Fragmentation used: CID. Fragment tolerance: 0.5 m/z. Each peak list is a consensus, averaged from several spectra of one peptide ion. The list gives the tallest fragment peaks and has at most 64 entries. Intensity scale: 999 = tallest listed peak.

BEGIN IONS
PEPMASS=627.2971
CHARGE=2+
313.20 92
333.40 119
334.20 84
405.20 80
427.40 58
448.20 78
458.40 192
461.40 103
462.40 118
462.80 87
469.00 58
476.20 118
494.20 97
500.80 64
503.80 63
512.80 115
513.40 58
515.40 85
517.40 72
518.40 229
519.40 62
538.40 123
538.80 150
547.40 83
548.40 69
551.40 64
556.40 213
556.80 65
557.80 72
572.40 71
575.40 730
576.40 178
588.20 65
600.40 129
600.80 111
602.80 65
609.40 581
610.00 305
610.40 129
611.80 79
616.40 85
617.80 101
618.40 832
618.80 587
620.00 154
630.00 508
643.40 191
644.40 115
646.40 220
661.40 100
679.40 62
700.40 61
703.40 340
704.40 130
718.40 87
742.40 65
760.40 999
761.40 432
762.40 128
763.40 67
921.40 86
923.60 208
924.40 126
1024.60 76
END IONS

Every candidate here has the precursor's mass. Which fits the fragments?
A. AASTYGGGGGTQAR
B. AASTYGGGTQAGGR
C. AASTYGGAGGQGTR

C = AASTYGGAGGQGTR. The matched b and y ions number 10 for A, 10 for B and 16 for C.

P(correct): 99%
Fragment assignments:
333.40	y3
461.40	y4
518.40	y5
575.40	y6
646.40	y7
703.40	y8
760.40	y9
923.60	y10
462.40	y10++
1024.60	y11
512.80	y11++
556.40	y12++
494.20	b5
551.40	b6
679.40	b8
921.40	b11
742.40	y9-H2O
503.80	y11-H2O++
313.20	b4-H2O
661.40	b8-H2O
718.40	b9-H2O
618.40	precursor-H2O++
519.40	y5 isotope
576.40	y6 isotope
704.40	y8 isotope
761.40	y9 isotope
924.40	y10 isotope